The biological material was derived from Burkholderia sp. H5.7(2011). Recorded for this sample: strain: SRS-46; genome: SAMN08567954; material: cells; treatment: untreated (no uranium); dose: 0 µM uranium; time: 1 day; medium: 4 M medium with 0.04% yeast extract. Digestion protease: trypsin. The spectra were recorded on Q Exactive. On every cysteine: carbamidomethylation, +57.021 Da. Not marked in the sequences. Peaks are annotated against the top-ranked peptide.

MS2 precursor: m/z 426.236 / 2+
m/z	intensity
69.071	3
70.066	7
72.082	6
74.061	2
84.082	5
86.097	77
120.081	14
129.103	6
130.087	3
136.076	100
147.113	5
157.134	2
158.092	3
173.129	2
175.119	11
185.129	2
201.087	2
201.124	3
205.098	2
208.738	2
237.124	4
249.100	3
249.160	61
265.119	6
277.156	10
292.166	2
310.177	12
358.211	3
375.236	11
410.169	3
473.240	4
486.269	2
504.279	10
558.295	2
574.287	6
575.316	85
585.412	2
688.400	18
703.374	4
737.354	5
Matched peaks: 175.119 is y1; 375.236 is y3; 504.279 is y4; 575.316 is y5; 688.400 is y6; 277.156 is b2; 158.092 is y1-NH3; 358.211 is y3-NH3; 486.269 is y4-H2O; 558.295 is y5-NH3; 249.160 is a2; 157.134 is int(LA-CO); 173.129 is int(SI-CO); 185.129 is int(LA); 201.087 is int(AE); 201.124 is int(SI); 86.097 is immonium L/I; 136.076 is immonium Y
Candidate: YLAESIR - 0.99
Chemical formula: C38H62N10O12
Calculated monoisotopic mass: 850.4549 Da
Share of listed intensity explained: 79%
Bonds covered: 5 of 6
Observed mass: 850.457 Da
Stretches of unproven order: S5-I6